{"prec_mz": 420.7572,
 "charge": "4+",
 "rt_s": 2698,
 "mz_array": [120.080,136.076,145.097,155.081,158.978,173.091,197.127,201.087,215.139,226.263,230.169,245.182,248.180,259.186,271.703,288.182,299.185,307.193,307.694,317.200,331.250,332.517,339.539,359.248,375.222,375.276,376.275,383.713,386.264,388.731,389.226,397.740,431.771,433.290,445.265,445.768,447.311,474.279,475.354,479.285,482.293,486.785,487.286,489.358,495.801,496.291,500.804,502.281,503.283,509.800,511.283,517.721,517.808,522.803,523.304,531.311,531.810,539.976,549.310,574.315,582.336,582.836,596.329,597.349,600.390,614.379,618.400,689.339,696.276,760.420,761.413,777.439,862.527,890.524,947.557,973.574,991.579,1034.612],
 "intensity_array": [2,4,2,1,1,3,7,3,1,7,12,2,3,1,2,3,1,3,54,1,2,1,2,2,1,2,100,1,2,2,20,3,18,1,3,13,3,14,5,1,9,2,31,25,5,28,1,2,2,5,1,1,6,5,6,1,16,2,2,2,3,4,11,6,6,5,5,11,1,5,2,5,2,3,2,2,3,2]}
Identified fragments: 136.076 [imm(Y)], 145.097 [int. TA-CO], 155.081 [int. TA-H2O], 173.091 [int. TA], 197.127 [int. IT-H2O], 201.087 [int. AE], 215.139 [int. IT], 230.169 [whole tag], 245.182 [y2++], 307.694 [b3++], 359.248 [y1-NH3], 376.275 [y1], 389.226 [b4++], 445.768 [b5++], 487.286 [b6-H2O++], 489.358 [y2], 496.291 [b6++], 522.803 [b7-H2O++], 523.304 [b7-H2O++ isotope], 531.810 [b7++], 596.329 [b8++], 597.349 [b3-NH3], 600.390 [y3-H2O], 614.379 [b3], 618.400 [y3], 760.420 [b4-NH3], 777.439 [b4], 862.527 [a5], 890.524 [b5], 991.579 [b6]
Possible identities:
1. [+229.1629]-RLDYITAEIK[+229.1629] (confident)
Modified residues: a TMT 6/10/11-plex tag on the N-terminus and a TMT 6/10/11-plex tag on K10
Elemental formula: C71[13C]8H132N16[15N]2O21
Monoisotopic mass: 1679.0024 Da
Mass error: -1.6 ppm

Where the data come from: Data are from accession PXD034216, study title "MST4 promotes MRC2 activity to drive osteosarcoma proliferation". This sample is of Homo sapiens origin. Recorded for this sample: strain: SaOS-2; material: osteosarcoma cells; tmt mix: MST4 overexpression and empty vector control, three replicates each. Protein digestion was performed with trypsin. MS instrument: Orbitrap Fusion | fragmentation: HCD.